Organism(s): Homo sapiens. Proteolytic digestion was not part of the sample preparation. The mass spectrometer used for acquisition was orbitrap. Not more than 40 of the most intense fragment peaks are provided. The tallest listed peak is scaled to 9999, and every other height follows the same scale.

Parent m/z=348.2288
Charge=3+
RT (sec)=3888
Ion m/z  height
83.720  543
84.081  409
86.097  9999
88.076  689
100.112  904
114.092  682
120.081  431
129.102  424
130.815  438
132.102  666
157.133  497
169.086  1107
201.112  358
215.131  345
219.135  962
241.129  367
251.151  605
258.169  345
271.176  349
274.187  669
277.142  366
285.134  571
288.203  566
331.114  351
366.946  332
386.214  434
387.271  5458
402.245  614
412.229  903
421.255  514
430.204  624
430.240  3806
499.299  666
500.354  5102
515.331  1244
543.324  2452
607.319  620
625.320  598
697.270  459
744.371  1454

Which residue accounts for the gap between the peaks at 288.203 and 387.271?
Gap 99.068: valine (V), residue mass 99.068.

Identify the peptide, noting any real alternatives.
TRATILVRL [almost certain]

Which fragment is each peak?
86.097	L/I immonium
114.092	y1-18
132.102	y1
241.129	b2-17
271.176	y2-17
288.203	y2
387.271	y3
402.245	a4
412.229	b4-18
430.240	b4
500.354	y4
515.331	a5
543.324	b5

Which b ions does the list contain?
b4 and b5.